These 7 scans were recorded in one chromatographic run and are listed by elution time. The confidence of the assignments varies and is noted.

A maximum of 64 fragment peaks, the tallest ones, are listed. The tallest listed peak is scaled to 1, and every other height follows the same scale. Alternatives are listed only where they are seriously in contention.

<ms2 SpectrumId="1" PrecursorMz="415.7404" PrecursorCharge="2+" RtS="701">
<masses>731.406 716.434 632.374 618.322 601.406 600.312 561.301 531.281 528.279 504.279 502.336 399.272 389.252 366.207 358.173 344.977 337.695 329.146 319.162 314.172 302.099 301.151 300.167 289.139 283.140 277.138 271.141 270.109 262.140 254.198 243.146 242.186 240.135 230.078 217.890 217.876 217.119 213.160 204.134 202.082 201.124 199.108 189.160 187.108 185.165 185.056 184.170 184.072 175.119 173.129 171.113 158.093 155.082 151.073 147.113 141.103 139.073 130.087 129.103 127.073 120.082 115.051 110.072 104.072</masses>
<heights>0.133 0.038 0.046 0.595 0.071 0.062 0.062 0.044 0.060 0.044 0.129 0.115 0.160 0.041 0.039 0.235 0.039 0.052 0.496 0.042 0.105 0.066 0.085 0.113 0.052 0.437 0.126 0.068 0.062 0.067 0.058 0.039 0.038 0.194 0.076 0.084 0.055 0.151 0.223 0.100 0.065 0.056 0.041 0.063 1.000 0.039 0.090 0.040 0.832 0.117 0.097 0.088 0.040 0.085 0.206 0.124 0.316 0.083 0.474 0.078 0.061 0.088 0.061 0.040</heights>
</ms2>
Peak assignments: y1 +K = 147.113, y2 +G = 204.134, y3 +D = 319.162, y4 +K(gg) = 561.301, y5 +G = 618.322, y6 +L = 731.406, y6++ = 366.207, b2 +VL = 213.160, y1-H2O = 129.103, y1-NH3 = 130.087, y2-NH3 = 187.108, y3-H2O = 301.151, y5-H2O = 600.312, a2 = 185.165, a3 = 242.186, internal LGK(gg)D = 528.279
Suggested sequence: VLGK(gg)DGK (confidence 0.98)
PTMs: a diglycine remnant of ubiquitin on K4
Theoretical neutral mass: 829.4658 Da
Order taken from the database: none

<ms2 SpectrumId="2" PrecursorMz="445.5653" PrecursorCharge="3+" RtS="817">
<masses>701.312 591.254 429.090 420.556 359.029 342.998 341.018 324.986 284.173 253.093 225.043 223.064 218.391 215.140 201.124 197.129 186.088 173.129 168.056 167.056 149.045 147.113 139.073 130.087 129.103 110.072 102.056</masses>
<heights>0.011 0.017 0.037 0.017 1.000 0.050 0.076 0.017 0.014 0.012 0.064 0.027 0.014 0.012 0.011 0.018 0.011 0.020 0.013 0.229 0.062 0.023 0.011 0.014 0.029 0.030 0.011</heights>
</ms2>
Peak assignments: y1 +K = 147.113, y2 +H = 284.173, y1-H2O = 129.103, y1-NH3 = 130.087, b5-H2O = 591.254, a1 = 102.056, a2 = 215.140, Imm-H = 110.072
Suggested sequence: ELDHNISK(gg)HK (confidence 0.60); alternatively none of these (confidence 0.40)

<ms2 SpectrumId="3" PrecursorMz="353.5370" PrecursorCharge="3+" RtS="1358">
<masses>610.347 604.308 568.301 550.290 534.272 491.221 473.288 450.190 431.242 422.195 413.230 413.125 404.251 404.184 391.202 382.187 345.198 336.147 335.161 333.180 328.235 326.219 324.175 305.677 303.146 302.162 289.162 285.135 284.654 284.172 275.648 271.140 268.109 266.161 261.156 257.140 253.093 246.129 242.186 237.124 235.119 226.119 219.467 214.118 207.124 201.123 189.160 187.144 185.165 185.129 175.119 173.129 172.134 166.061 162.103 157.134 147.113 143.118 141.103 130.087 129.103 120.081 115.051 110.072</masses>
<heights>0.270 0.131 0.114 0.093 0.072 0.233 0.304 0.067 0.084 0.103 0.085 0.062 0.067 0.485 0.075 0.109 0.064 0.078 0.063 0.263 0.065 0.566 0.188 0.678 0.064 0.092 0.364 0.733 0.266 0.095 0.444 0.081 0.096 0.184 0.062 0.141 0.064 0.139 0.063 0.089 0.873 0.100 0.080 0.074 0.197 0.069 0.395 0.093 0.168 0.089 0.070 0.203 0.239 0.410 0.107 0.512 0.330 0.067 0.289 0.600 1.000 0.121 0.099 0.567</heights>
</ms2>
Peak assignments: y1 +R = 175.119, y2 +N = 289.162, y3 +D = 404.184, y4 +S = 491.221, y5 +I = 604.308, a2 = 185.165
Suggested sequence: VLK(gg)ISDNR (confidence 0.80); alternatively none of these (confidence 0.20)

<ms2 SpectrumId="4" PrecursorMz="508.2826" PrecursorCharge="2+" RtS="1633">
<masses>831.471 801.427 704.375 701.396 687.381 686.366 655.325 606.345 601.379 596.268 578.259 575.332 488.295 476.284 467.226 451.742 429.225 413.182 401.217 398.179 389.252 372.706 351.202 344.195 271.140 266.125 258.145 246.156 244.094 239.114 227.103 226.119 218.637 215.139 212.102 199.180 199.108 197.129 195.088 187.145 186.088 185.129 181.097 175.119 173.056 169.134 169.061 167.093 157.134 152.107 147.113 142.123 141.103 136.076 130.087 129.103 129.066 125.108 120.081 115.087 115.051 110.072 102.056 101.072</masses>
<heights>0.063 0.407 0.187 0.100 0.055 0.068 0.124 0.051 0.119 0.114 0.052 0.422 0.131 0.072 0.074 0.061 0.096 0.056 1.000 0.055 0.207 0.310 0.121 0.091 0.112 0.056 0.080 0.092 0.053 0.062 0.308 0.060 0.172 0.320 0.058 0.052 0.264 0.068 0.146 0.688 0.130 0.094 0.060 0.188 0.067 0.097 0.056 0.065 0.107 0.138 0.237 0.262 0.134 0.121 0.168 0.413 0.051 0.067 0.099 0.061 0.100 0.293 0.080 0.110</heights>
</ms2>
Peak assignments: y1 +K = 147.113, y2 +K(gg) = 389.252, y3 +W = 575.332, y4 +E = 704.375, y5 +P = 801.427, y5++ = 401.217, y6++ +T = 451.742, b2 +LT = 215.139, y1-H2O = 129.103, y1-NH3 = 130.087, y4-H2O = 686.366, b2-H2O = 197.129, a2 = 187.145, internal PEW = 413.182, internal PEWK(gg) = 655.325, Imm-E = 102.056
Suggested sequence: LTPEWK(gg)K (confidence 0.98)
PTMs: a diglycine remnant of ubiquitin on K6
Theoretical neutral mass: 1014.5498 Da
Protein match: Protein disulfide-isomerase A6 (PDIA6, Q15084)
Protein's organism: Homo sapiens
Order taken from the database: none

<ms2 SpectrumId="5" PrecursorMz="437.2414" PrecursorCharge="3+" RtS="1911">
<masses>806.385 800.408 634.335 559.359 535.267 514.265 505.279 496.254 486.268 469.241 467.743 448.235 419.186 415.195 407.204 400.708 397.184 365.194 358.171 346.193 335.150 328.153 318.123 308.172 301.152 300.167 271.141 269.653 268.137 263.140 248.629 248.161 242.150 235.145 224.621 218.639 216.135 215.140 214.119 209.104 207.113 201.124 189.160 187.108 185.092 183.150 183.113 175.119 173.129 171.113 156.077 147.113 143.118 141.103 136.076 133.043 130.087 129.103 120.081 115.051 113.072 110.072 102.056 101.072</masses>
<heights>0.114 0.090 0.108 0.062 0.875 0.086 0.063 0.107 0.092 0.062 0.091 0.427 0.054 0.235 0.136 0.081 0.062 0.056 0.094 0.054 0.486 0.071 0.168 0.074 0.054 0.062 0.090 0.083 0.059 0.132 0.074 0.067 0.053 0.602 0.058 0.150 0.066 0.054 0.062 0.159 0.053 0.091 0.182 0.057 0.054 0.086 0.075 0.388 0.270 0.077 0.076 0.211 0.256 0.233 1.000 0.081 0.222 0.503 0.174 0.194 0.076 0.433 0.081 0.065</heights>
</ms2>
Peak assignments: y1 +K = 147.113, y2 +T = 248.161, b2 +AV = 171.113, b3 +H = 308.172, b7++ = 365.194, y1-H2O = 129.103, y1-NH3 = 130.087, a2 = 143.118, Imm-H = 110.072, Imm-Y = 136.076
Suggested sequence: AVHAHVNLGYTK (confidence 0.40); alternatively none of these (confidence 0.60)

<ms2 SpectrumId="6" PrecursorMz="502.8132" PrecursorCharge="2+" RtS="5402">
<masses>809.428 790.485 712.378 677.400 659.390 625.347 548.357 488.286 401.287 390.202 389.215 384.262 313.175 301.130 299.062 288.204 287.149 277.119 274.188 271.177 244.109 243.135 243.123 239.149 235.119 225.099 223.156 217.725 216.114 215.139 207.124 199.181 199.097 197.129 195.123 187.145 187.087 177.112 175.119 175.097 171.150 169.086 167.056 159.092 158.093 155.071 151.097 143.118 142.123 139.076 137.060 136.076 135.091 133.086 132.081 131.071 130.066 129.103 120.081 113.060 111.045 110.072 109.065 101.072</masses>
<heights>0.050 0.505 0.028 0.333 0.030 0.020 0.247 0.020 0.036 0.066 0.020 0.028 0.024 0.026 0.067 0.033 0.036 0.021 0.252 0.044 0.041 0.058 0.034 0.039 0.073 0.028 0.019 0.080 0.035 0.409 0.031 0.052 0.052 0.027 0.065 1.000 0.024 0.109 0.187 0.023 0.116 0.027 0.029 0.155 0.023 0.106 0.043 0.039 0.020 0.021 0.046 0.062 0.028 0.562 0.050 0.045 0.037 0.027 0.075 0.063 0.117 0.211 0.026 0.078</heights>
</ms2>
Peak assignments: y1 +R = 175.119, y2 +L = 288.204, y3 +L = 401.287, y4 +F = 548.357, y5 +E = 677.400, y6 +I = 790.485, b2 +TL = 215.139, y1-NH3 = 158.093, y2-NH3 = 271.177, y3-NH3 = 384.262, y5-H2O = 659.390, b2-H2O = 197.129, a2 = 187.145, internal IE = 243.135, internal EF = 277.119, internal IEF = 390.202, Imm-F = 120.081
Suggested sequence: TLIEFLLR (confidence 0.98)
PTMs: none
Theoretical neutral mass: 1003.6066 Da
Protein match: Cytosol aminopeptidase (LAP3, P28838)
Protein's organism: Homo sapiens
Order taken from the database: T1-L2

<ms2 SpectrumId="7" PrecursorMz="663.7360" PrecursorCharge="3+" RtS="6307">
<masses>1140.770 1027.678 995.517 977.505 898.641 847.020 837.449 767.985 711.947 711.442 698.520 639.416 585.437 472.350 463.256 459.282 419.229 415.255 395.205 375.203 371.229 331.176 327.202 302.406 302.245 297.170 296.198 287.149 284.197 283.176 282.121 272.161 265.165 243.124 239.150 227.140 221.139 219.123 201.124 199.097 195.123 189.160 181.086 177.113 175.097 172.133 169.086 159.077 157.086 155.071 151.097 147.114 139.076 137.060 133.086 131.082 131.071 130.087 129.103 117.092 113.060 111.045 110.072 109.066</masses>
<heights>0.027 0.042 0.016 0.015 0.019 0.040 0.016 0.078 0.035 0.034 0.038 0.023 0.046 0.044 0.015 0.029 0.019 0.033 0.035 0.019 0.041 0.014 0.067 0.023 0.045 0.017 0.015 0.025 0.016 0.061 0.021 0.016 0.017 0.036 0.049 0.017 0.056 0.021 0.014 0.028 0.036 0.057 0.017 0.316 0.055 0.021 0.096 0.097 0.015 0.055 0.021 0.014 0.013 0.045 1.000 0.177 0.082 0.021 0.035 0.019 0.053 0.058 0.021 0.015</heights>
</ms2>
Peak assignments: -
Suggested sequence: not identified

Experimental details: The sample was obtained from Homo sapiens. Sample conditions: strain: U2OS; material: cells; treatment: MG132 (proteasome inhibitor); dose: 10 µM; time: 4 h; medium: DMEM with 10% fetal bovine serum; extract: diGly (K-ε-GG) antibody enrichment; fraction: pool P1. Peptides were generated by digestion with trypsin. Recorded with HCD fragmentation (instrument: Q Exactive).